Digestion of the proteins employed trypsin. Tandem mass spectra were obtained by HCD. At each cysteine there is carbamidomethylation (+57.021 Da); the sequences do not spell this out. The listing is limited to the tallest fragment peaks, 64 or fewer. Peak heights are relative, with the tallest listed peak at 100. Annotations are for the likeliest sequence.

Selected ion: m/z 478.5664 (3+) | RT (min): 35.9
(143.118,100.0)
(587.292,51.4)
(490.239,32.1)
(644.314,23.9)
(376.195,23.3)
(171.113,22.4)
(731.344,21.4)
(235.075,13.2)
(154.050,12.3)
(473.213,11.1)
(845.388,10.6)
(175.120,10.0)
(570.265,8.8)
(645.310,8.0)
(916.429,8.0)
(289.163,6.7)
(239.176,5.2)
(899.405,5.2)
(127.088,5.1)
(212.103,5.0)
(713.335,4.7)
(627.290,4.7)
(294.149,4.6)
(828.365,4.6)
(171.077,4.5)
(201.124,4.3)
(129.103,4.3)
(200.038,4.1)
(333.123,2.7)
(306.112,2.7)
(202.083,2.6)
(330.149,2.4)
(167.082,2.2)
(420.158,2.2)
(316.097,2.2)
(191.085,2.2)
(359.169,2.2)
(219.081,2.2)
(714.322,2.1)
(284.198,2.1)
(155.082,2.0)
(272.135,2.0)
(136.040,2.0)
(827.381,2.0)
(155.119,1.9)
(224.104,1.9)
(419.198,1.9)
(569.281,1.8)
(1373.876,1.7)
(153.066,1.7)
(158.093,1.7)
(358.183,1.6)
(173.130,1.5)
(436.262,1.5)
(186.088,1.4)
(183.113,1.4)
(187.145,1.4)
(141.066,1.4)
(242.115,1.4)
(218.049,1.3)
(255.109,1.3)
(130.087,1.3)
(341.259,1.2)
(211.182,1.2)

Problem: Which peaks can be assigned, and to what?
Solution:
175.120 → y1
289.163 → y2
376.195 → y3
490.239 → y4
587.292 → y5
294.149 → y5^2
644.314 → y6
731.344 → y7
845.388 → y8
916.429 → y9
171.113 → b2
284.198 → b3
158.093 → y1-NH3
272.135 → y2-NH3
358.183 → y3-H2O
359.169 → y3-NH3
473.213 → y4-NH3
569.281 → y5-H2O
570.265 → y5-NH3
627.290 → y6-NH3
713.335 → y7-H2O
714.322 → y7-NH3
827.381 → y8-H2O
828.365 → y8-NH3
899.405 → y9-NH3
143.118 → a2
127.088 → int. GP-CO
155.082 → int. GP
173.130 → int. LS-CO
183.113 → int. LS-H2O
186.088 → int. AN
191.085 → int. M(+15.99)A-CO
201.124 → int. LS
202.083 → int. NS
212.103 → int. PN
219.081 → int. M(+15.99)A
224.104 → int. SGP-H2O
235.075 → int. SM(+15.99)
242.115 → int. SGP
306.112 → int. SM(+15.99)A
333.123 → int. M(+15.99)AN
419.198 → int. LSM(+15.99)A
420.158 → int. SM(+15.99)AN

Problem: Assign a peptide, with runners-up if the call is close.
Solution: GILSM(+15.99)ANSGPNSNR
Confidence: confident, 99%